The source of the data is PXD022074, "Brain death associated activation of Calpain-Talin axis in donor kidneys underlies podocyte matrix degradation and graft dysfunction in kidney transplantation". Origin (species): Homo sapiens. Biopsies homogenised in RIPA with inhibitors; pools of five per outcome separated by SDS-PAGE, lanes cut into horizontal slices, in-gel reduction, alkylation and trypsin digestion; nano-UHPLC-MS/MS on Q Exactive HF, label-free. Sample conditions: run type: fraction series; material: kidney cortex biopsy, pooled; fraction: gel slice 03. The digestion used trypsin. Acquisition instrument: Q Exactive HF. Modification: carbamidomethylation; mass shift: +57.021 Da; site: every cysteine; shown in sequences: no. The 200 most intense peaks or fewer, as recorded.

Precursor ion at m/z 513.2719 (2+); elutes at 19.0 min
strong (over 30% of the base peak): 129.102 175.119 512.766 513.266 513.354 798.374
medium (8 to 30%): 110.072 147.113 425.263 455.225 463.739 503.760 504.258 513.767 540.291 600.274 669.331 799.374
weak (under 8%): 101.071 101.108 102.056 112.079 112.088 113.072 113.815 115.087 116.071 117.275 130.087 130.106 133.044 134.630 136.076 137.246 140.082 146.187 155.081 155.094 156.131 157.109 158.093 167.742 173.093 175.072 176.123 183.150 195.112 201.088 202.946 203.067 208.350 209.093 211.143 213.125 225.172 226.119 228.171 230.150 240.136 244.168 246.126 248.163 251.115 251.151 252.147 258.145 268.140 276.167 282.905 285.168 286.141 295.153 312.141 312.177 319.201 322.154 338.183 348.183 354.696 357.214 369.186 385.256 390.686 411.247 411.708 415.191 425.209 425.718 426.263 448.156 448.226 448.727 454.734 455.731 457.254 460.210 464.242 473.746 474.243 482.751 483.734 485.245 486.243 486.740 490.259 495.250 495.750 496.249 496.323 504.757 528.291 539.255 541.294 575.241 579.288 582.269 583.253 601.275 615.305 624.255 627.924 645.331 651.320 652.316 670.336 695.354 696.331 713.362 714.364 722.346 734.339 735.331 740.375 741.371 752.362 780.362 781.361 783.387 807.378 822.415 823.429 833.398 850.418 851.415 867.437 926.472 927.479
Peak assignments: 175.12 (y_1+ +R), 312.18 (y_2+ +H), 411.25 (y_3+ +V), 540.29 (y_4+ +E), 669.33 (y_5+ +E), 798.37 (y_6+ +E), 926.47 (y_7+ +K), 463.74 (y_7++), 228.17 (b_2+ +VK), 357.21 (b_3+ +E), 615.31 (b_5+ +EE), 157.11 (y_1-H2O+), 158.09 (y_1-NH3+), 295.15 (y_2-NH3+), 651.32 (y_5-H2O+), 780.36 (y_6-H2O+), 390.69 (y_6-H2O++), 454.73 (y_7-H2O++), 455.23 (y_7-NH3++), 211.14 (b_2-NH3+), 230.15 (internal KE-CO), 240.14 (internal KE-H2O), 258.15 (internal KE), 101.11 (imm. K), 102.06 (imm. E), 110.07 (imm. H), 112.09 (imm. R-NH3), 176.12 (y_1+ isotope), 455.73 (y_7-NH3++ isotope), 464.24 (y_7++ isotope), 541.29 (y_4+ isotope), 670.34 (y_5+ isotope), 781.36 (y_6-H2O+ isotope), 799.37 (y_6+ isotope), 927.48 (y_7+ isotope)
Best candidate: VKEEEVHR
Estimated confidence: almost certain, 99%
Modified residues: none
Chemical formula: C43H72N14O15
Calculated mass: 1024.5302 Da
Precursor error: -0.9 ppm
Intensity explained: 35%
Bonds covered: 7 of 7
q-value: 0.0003
Source protein: Golgin subfamily B member 1 (GOLGB1, Q14789)
Residues: 2636-2643
Species: Homo sapiens
Observed mass: 1024.529 Da